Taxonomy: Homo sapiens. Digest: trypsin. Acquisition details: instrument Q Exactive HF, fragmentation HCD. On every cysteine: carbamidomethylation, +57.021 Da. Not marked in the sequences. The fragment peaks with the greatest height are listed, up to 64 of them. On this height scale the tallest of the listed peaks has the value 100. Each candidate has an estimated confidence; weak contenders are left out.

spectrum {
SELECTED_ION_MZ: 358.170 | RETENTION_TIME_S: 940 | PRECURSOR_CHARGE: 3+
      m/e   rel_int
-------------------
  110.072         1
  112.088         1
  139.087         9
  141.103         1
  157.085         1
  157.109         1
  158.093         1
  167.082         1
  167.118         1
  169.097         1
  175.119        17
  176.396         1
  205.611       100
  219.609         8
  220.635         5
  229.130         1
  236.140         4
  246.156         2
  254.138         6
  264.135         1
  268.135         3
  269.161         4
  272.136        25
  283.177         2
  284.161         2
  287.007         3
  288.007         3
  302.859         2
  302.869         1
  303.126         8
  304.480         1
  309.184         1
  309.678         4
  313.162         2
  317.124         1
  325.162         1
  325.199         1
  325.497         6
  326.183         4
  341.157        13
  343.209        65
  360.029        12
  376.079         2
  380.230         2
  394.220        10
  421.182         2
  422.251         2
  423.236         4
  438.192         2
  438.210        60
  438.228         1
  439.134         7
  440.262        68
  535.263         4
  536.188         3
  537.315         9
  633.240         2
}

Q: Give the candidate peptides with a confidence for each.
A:
#1 RDS[+79.9663]PPPPAR (prob. 99%)

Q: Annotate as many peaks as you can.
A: imm R-NH3 = 112.088, PA-CO internal = 141.103, y(1)-H2O = 157.109, y(1)-NH3 = 158.093, PA internal = 169.097, y(1) = 175.119, b(4)-H3PO4^2+ = 219.609, y(4)^2+ = 220.635, y(2)-NH3 = 229.130, y(2) = 246.156, b(5)-H3PO4^2+ = 268.135, y(5)^2+ = 269.161, b(2) = 272.136, b(5)^2+ = 317.124, y(3)-H2O = 325.199, y(3)-NH3 = 326.183, b(3)-H3PO4 = 341.157, y(3) = 343.209, y(4)-H2O = 422.251, y(4)-NH3 = 423.236, b(4)-H3PO4 = 438.210, b(3) = 439.134, y(4) = 440.262, b(5)-H3PO4 = 535.263, b(4) = 536.188, y(5) = 537.315, b(5) = 633.240